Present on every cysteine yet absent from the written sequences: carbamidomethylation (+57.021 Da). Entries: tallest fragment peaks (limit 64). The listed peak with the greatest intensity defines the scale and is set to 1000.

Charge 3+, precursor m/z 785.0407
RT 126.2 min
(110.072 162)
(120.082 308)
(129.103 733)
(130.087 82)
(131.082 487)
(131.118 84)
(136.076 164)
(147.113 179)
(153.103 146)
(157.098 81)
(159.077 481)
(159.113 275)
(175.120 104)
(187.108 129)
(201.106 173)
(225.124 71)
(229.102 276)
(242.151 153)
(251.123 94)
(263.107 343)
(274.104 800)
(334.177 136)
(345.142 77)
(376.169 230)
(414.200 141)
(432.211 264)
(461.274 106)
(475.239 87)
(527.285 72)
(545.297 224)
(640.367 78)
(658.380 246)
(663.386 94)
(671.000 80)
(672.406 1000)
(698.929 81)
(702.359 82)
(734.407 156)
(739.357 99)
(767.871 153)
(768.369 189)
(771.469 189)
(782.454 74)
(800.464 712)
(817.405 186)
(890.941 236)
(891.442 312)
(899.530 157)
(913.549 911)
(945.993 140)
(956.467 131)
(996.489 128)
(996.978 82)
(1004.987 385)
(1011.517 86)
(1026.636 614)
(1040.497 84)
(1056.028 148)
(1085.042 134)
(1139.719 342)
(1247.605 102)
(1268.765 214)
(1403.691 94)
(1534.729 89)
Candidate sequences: {"SADAPMFVMGVNHEKYDNSLK": "99%"}
Modifications: none
Formula: C102H157N27O33S2
Theoretical neutral mass: 2352.0879 Da
Matched intensity: 43%
Bond coverage: 13 of 20
Protein match: Glyceraldehyde-3-phosphate dehydrogenase (GAPDH, P04406)
Location: 125-145
Protein's organism: Homo sapiens
Order taken from the database: S1-A2, G10-V11, N12-H13, E14-K15, Y16-D17, N18-L20
Marked peaks: 147.113 = y1, 461.274 = y4, 739.357 = y6, 996.489 = y8, 1247.605 = y10, 1403.691 = y12, 702.359 = y12²⁺, 1534.729 = y13, 767.871 = y13²⁺, 817.405 = y14²⁺, 890.941 = y15²⁺, 956.467 = y16²⁺, 1004.987 = y17²⁺, 1040.497 = y18²⁺, 159.077 = b2, 274.104 = b3, 345.142 = b4, 129.103 = y1-H2O, 130.087 = y1-NH3, 131.082 = a2, 376.169 = internal PMF, 475.239 = internal PMFV, 110.072 = immonium H, 120.082 = immonium F, 136.076 = immonium Y, 768.369 = y13²⁺ isotope, 891.442 = y15²⁺ isotope

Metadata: The sample is from Homo sapiens. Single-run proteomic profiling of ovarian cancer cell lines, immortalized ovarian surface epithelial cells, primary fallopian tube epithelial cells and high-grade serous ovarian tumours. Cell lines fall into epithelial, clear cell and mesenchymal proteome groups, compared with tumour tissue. Fragmentation technique: HCD.